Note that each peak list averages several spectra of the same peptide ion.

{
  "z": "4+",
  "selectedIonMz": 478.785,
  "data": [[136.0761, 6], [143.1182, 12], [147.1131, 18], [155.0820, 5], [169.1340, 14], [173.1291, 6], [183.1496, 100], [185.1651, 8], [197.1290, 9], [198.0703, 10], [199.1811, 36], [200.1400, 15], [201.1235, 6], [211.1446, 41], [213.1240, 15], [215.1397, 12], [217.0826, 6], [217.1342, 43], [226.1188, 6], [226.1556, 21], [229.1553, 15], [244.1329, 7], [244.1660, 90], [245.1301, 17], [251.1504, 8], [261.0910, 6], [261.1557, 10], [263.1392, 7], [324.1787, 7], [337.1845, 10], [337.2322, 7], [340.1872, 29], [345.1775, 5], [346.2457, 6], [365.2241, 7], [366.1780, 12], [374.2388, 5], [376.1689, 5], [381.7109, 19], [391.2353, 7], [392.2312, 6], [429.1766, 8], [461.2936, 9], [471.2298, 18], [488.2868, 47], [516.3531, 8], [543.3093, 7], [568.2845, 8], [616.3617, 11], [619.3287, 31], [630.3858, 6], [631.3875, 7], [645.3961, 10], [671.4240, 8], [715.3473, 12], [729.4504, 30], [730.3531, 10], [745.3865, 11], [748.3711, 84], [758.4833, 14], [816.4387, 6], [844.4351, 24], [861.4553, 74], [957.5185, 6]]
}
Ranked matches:
  PLMEEKTKLILELLNK (confidence 99%)
Calculated mass: 1911.1115 Da
Intensity explained: 31%
Bond coverage: 9 of 15
Stretches of unproven order: P1-L2, M3-E4, E5-K8
Identified fragments: 147.1131 [y1] | 183.1496 [a2] | 211.1446 [b2] | 244.1329 [y2-NH3] | 244.1660 [y4 2+] | 261.1557 [y2] | 324.1787 [b3-H2O] | 365.2241 [y6 2+] | 374.2388 [y3] | 471.2298 [b4] | 616.3617 [y5] | 729.4504 [y6] | 957.5185 [b8]

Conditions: The sample material stems from Escherichia coli. For these spectra the fragmentation method was HCD.